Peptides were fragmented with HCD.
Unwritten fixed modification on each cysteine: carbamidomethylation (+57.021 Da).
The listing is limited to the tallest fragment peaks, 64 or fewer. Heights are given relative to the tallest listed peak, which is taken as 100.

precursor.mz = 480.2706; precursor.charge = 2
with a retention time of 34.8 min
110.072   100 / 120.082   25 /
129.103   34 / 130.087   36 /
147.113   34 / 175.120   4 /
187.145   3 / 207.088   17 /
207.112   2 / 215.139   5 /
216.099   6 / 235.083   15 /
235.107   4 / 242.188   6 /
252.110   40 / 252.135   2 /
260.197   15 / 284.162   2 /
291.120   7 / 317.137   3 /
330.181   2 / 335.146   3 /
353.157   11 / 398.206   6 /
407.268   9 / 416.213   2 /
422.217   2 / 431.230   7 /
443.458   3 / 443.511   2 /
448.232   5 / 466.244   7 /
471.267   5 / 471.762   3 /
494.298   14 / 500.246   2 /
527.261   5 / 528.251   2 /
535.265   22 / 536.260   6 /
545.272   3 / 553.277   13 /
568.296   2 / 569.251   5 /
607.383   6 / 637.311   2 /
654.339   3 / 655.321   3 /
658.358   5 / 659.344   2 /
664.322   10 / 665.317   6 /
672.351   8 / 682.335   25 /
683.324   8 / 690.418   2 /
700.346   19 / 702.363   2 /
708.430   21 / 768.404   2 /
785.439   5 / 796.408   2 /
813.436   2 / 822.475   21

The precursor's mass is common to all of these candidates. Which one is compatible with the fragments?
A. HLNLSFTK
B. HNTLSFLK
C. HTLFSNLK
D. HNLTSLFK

Candidate B, HNTLSFLK. The b and y ion matches total 3 for A, 13 for B, 5 for C and 9 for D.

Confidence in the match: 0.99
Ions assigned: y1 = 147.11, y2 = 260.20, y3 = 407.27, y4 = 494.30, y5 = 607.38, y6 = 708.43, y7 = 822.48, b2 = 252.11, b3 = 353.16, b4 = 466.24, b5 = 553.28, b6 = 700.35, b7 = 813.44, y1-18 = 129.10, y1-17 = 130.09, y2-18 = 242.19, y6-18 = 690.42, b2-17 = 235.08, b3-18 = 335.15, b4-18 = 448.23, b5-18 = 535.27, b6-18 = 682.34, b6-17 = 683.32, b7-17 = 796.41, a6 = 672.35, parent-18^2+ = 471.27, parent-17^2+ = 471.76, internal TL-28 = 187.15, internal SF-28 = 207.11, internal TL = 215.14, internal NT = 216.10, internal SF = 235.11, internal NTLS = 416.21, immonium H = 110.07, immonium F = 120.08